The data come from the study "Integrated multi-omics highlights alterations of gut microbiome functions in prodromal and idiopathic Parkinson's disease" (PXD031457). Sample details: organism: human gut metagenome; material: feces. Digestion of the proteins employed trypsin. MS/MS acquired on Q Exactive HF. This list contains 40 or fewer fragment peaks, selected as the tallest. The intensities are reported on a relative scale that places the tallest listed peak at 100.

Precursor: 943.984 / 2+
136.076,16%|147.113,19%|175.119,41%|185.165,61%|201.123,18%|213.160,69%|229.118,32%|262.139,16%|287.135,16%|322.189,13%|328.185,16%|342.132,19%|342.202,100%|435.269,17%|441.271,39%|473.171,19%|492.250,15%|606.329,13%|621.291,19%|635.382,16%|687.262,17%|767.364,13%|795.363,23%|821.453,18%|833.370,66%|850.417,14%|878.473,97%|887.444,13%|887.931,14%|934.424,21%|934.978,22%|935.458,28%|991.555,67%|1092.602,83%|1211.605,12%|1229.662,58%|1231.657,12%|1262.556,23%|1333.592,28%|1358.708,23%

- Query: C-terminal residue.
  Residue: arginine (R).

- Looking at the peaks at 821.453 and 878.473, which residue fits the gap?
  The residue mass of glycine (G) is 57.021, which matches the gap of 57.020.

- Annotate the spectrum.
  175.119 y1 +R; 322.189 y2 +F; 435.269 y3 +L; 635.382 y5 +TV; 821.453 y7 +GE; 878.473 y8 +G; 991.555 y9 +L; 1092.602 y10 +T; 1229.662 y11 +H; 1358.708 y12 +E; 887.444 y17++; 795.363 b8; 606.329 y11-H2O++; 850.417 y16-NH3++; 767.364 a8; 934.978 p-H2O++; 185.165 int. VL-CO; 201.123 int. TV; 213.160 int. VL; 287.135 int. GTGA

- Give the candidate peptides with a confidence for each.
  IGTGAEEHTLGGETVLFR
Confidence: 99%

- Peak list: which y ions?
  y1, y2, y3, y5, y7, y8, y9, y10, y11, y12 and y17.

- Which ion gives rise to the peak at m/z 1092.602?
  Identity of m/z 1092.602: y10 - the last 10 residues (TLGGETVLFR), charge 1+.

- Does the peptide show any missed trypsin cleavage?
  Missed sites: 0.

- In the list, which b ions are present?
  b8.